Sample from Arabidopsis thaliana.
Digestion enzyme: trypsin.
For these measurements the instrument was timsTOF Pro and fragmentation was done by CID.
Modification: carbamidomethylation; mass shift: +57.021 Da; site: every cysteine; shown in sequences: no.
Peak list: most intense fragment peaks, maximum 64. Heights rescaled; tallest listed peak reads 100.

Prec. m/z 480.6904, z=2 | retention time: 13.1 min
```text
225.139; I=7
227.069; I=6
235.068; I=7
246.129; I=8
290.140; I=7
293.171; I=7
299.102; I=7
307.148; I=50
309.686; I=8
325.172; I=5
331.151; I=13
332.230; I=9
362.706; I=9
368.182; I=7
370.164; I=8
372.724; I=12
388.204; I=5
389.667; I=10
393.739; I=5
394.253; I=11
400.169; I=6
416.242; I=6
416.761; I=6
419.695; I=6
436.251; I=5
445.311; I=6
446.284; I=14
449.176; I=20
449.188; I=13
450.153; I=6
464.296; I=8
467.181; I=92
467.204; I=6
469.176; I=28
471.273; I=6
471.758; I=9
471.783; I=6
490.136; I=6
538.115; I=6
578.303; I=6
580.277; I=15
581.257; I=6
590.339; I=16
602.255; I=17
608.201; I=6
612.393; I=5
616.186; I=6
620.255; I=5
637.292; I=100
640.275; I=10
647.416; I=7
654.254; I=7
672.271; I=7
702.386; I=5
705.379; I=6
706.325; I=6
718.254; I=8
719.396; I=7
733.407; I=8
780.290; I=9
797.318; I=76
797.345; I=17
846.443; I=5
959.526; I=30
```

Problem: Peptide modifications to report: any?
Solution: No, nothing to report.

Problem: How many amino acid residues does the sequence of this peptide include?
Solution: Residue count: 7.

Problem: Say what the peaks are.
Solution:
mz,ion
307.148,y2 +CK
467.181,y3 +C
637.292,y5 +GI
797.318,y6 +C
450.153,y3-17
620.255,y5-17
780.290,y6-17

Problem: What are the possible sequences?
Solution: YCGICCK (90%)

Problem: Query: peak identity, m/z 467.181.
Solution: m/z 467.181 is labelled y3, which refers to the last 3 residues (CCK), charge 1+.

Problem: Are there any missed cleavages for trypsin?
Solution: There are none.